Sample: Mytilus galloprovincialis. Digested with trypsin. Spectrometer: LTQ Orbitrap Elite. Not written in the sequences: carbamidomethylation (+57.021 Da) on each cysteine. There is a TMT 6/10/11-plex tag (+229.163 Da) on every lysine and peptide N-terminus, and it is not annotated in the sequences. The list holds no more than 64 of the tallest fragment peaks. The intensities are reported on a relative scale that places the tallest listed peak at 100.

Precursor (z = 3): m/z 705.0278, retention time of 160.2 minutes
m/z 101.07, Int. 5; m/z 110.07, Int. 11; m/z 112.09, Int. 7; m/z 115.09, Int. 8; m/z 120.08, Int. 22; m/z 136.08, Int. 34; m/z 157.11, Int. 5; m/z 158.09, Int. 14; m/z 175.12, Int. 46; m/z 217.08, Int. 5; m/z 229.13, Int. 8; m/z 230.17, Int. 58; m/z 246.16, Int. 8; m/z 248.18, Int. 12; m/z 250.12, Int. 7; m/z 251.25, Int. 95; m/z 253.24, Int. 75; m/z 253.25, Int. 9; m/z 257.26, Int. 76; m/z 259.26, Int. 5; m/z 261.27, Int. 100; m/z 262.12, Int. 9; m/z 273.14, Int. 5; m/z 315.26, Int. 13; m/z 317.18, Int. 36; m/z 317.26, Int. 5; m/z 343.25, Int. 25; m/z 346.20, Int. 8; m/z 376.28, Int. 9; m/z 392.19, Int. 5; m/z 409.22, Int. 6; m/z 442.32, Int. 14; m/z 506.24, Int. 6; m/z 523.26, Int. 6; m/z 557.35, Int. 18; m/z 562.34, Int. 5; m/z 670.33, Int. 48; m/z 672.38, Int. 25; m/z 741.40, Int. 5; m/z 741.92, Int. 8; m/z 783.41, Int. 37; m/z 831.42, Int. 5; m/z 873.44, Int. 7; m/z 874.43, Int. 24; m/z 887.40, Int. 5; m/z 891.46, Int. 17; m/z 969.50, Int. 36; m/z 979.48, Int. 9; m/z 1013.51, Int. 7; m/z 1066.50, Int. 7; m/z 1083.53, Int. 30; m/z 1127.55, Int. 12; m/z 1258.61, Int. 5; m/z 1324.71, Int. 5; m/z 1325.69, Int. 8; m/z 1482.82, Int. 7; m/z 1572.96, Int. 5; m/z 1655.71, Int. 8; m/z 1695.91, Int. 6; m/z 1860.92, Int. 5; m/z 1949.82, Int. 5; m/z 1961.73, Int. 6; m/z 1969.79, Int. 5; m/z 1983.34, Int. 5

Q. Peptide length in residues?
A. Residue count: 15.

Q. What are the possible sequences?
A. LVDDSDRNWLFNYAR
Match probability: 0.99

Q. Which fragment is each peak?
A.
y1 +R	175.12
y2 +A	246.16
y3 +Y	409.22
y4 +N	523.26
y5 +F	670.33
y6 +L	783.41
y7 +W	969.50
y8 +N	1083.53
b1 +L	343.25
b2 +V	442.32
b3 +D	557.35
b4 +D	672.38
b6 +SD	874.43
y1-H2O	157.11
y1-NH3	158.09
y2-NH3	229.13
y3-NH3	392.19
y4-NH3	506.24
y8-NH3	1066.50
b5-H2O	741.40
b7-NH3	1013.51
b8-NH3	1127.55
a1	315.26
int(FN)	262.12
immonium R-NH3	112.09
immonium F	120.08
immonium Y	136.08
whole tag	230.17

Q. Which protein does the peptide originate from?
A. Dynein heavy chain, axonemal (MGAL_10B002920, A0A8B6BVQ6), residues 2210 to 2224.